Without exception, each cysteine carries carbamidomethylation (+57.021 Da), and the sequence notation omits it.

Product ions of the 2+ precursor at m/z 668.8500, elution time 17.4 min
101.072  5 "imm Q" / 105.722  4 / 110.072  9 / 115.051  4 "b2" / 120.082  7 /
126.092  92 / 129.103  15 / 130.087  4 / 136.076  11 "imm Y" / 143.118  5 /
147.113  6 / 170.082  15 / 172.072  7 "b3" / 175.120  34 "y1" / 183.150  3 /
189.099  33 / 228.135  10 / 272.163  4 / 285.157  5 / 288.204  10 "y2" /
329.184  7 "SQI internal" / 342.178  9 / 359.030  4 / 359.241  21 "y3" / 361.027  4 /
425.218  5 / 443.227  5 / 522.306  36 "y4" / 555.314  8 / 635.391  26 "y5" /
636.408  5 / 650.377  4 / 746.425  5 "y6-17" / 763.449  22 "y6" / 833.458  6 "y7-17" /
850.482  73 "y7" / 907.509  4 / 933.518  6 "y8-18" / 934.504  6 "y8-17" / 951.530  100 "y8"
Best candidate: GGGK[+86.0004]TSQIYAIR (0.99)
Modifications: malonylation on K4
Molecular formula: C57H93N17O20
Share of listed intensity explained: 59%
Cleavages seen: 10 of 11
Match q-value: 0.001

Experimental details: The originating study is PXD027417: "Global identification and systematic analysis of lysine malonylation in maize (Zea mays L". Source species: Zea mays. Qualitative survey of lysine malonylation in maize young leaves. Leaf protein pooled from three plants was digested, fractionated and enriched with an anti-malonyllysine antibody, then analysed by LC-MS/MS to map malonylation sites; there is no comparison between conditions. Urea extraction of leaf protein, TCA precipitation, trypsin digestion, high-pH reversed-phase fractionation, anti-malonyllysine antibody enrichment; EASY-nLC 1000 nanoLC with Q Exactive Plus, data-dependent MS/MS. Conditions of this sample: strain: Qingnong-11; material: young leaves; time: four-leaf stage; setting: greenhouse, 25 °C; extract: anti-malonyllysine antibody enrichment of tryptic peptides. Protease used: trypsin. Mass spectrometer Q Exactive Plus, fragmentation HCD.